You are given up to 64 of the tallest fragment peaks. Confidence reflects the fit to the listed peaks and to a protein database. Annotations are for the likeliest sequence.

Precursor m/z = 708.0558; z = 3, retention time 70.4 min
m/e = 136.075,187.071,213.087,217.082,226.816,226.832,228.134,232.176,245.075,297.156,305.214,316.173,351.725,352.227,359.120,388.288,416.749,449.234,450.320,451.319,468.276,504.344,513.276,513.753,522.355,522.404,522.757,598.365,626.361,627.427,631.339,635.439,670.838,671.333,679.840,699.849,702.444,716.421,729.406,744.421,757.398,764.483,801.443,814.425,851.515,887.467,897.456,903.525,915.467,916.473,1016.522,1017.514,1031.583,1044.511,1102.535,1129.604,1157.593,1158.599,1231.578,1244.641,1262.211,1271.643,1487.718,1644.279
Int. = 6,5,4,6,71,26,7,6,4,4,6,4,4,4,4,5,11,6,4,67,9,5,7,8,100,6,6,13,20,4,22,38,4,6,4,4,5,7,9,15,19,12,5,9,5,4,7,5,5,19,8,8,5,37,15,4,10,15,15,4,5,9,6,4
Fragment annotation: 187.071: int. GE; 217.082: int. SE; 228.134: int. LN; 305.214: tag ion; 449.234: b9-H2O^2; 451.319: y1; 504.344: y2-H2O; 513.276: b5; 513.753: b10-H2O^2; 522.355: y2; 522.757: b10^2; 598.365: a6; 626.361: b6; 635.439: y3; 670.838: b13-H2O^2; 671.333: b13-NH3^2; 679.840: b13^2; 729.406: a7; 757.398: b7; 764.483: y4; 814.425: b8; 851.515: y5; 897.456: b9-H2O; 915.467: b9; 1016.522: a10; 1044.511: b10; 1129.604: a11; 1157.593: b11; 1271.643: b12; 1487.718: b14
What it could be:
* RGELGIMGTELNSELAK[TMTpro]	confident, 99%
Modified residues: a TMTpro tag on K17; Calculated mass: 2121.1424 Da; Precursor mass error: +1.5 ppm; Intensity explained: 57%; Cleavages seen: 12 of 16; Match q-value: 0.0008; Observed mass: 2121.146 Da; Residues the ladder does not order: R1-G5

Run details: The proteins had been digested by trypsin. These spectra were measured on Orbitrap Fusion Lumos.